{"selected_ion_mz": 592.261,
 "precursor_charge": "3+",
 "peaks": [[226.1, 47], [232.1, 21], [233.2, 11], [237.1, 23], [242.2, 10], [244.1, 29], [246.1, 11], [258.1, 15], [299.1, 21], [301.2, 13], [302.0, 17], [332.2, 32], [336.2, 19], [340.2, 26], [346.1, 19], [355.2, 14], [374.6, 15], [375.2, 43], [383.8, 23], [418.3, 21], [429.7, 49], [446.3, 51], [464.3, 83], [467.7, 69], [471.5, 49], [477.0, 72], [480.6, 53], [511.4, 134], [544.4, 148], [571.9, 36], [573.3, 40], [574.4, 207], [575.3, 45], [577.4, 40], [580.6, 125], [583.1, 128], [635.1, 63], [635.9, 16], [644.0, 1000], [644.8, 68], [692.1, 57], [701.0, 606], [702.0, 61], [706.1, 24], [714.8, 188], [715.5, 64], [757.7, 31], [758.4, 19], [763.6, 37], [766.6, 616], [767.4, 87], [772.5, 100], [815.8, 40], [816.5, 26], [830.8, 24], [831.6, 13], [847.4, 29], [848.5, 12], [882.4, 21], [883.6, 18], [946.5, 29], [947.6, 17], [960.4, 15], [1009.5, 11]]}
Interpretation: GSVMNPNDH[+57.0215]PHGGGEGR
Probability: 25%
Alternatives: GSVMNPNDHPH[+57.0215]GGGEGR (10%)
Measured neutral mass: 1773.761 Da
Ion assignments for the leading candidate:
* 226.1 = b3-H2O+
* 232.1 = y2+
* 244.1 = b3+
* 375.2 = b4+
* 383.8 = y8++
* 418.3 = y4+
* 511.4 = y14+++
* 544.4 = y15+++
* 644.0 = y12++
* 701.0 = y13++
* 766.6 = y14++ or y8+
* 772.5 = b15++
* 960.4 = y9+
* 1009.5 = b9+

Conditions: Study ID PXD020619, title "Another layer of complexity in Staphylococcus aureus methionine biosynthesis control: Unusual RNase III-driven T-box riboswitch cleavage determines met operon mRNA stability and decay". The sample material stems from Staphylococcus aureus subsp. aureus str. Newman. The sample: strain: Newman; material: cells; medium: chemically defined medium without methionine; treatment: methionine addition after methionine deprivation; dose: 10 mM methionine. enzyme=trypsin. MS2 resolution: low (0.5 m/z tolerance).